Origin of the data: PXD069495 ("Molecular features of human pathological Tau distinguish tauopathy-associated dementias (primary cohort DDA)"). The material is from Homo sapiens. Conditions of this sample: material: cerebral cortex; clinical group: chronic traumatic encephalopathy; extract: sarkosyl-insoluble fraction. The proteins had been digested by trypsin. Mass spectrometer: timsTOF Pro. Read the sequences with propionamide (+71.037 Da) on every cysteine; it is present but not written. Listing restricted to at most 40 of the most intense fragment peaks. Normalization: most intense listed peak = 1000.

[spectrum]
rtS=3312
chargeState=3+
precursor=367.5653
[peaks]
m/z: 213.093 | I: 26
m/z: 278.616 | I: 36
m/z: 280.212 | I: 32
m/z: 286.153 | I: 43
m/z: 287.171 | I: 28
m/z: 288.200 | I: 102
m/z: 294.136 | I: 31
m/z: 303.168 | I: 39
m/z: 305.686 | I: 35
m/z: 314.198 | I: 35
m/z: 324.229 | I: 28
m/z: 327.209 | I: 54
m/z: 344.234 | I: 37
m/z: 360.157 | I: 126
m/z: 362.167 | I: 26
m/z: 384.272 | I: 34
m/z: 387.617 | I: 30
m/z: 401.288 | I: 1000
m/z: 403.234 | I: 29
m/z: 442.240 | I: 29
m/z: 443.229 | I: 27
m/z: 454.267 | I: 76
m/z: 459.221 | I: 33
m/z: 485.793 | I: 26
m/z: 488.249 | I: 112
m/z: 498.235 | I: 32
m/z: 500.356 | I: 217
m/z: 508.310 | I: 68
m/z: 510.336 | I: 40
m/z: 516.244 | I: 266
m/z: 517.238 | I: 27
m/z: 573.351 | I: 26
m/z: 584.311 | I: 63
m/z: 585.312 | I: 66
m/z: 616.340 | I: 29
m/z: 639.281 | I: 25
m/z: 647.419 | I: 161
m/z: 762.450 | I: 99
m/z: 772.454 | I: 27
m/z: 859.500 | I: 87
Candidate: LKPDFVLIR - high, 99%
Elemental formula: C53H89N13O12 | Calculated monoisotopic mass: 1099.6754 Da | Mass error: -1.2 ppm | Share of listed intensity explained: 64% | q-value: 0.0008 | Source protein: Synapsin-1 (SYN1, P17600) | Cleavage: one end was not made by the enzyme
Identified fragments: 401.288 (y3), 500.356 (y4), 647.419 (y5), 360.157 (internal PDF), 488.249 (internal KPDF), 288.200 (y2), 762.450 (y6), 859.500 (y7), 454.267 (b4), 584.311 (b5-NH3), 459.221 (internal PDFV), 287.171 (y7 3+), 485.793 (y8-NH3 2+)